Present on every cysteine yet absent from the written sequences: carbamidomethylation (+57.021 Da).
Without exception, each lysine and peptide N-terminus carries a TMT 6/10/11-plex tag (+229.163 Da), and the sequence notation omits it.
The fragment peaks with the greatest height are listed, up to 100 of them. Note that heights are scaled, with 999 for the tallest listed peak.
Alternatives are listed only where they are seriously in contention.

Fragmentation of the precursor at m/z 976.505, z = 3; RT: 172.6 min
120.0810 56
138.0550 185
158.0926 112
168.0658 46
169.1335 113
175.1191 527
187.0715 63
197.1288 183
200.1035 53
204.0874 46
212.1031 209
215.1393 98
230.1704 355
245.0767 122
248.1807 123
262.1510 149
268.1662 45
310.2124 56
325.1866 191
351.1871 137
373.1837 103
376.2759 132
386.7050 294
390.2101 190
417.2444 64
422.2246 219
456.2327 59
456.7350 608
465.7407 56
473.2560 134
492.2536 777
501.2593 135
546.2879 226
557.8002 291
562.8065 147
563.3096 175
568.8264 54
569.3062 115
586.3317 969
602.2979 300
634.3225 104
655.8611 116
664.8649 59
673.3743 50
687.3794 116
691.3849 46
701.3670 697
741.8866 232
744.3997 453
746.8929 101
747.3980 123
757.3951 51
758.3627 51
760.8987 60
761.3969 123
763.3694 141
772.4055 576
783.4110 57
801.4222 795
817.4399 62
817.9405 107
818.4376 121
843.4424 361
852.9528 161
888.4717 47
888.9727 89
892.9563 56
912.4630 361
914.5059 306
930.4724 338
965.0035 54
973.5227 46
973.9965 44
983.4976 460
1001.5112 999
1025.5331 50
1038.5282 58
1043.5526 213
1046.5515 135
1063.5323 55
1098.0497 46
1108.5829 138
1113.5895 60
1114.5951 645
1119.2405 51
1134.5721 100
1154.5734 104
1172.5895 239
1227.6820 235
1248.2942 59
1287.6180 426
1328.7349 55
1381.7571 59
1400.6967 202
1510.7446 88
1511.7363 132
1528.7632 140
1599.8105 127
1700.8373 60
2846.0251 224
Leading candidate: QDEVAASAILTAQLDEELGGTPVQSR (99%)
PTMs: only the fixed ones; Formula: C121[13C]4H208N33[15N]O46; Calculated mass: 2926.5086 Da; Matched intensity: 63%; Bond coverage: 23 of 25; From protein: Gelsolin (GSN, P06396); Protein positions: 500-525; Organism: Homo sapiens; Termini: one end was not made by the enzyme
Peaks accounted for: 175.1191 -> y1 +R | 262.1510 -> y2 +S | 390.2101 -> y3 +Q | 586.3317 -> y5 +PV | 687.3794 -> y6 +T | 744.3997 -> y7 +G | 801.4222 -> y8 +G | 914.5059 -> y9 +L | 1043.5526 -> y10 +E | 1172.5895 -> y11 +E | 1287.6180 -> y12 +D | 1400.6967 -> y13 +L | 1528.7632 -> y14 +Q | 1599.8105 -> y15 +A | 1700.8373 -> y16 +T | 473.2560 -> b2 +QD | 602.2979 -> b3 +E | 701.3670 -> b4 +V | 772.4055 -> b5 +A | 843.4424 -> b6 +A | 930.4724 -> b7 +S | 1001.5112 -> b8 +A | 1114.5951 -> b9 +I | 1227.6820 -> b10 +L | 1328.7349 -> b11 +T | 158.0926 -> y1-NH3 | 373.1837 -> y3-NH3 | 569.3062 -> y5-NH3 | 783.4110 -> y8-H2O | 1025.5331 -> y10-H2O | 1154.5734 -> y11-H2O | 1510.7446 -> y14-H2O | 1511.7363 -> y14-NH3 | 456.2327 -> b2-NH3 | 912.4630 -> b7-H2O | 983.4976 -> b8-H2O | 1381.7571 -> b12-H2O | 673.3743 -> a4 | 973.5227 -> a8 | 169.1335 -> PV-CO internal | 197.1288 -> PV internal | 200.1035 -> AQ internal | 215.1393 -> LT internal | 245.0767 -> DE internal | 325.1866 -> PVQ internal | 230.1704 -> cleaved tag

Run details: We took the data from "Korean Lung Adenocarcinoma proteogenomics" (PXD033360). The sample derives from Homo sapiens. Sample details: material: lung tissue; clinical group: never-smoker lung adenocarcinoma without EGFR or ALK alteration; extract: tryptic peptides, high-pH reversed-phase fraction, global proteome; fraction: 17. Proteins were cut into peptides with trypsin. MS instrument: Q Exactive | fragmentation: HCD.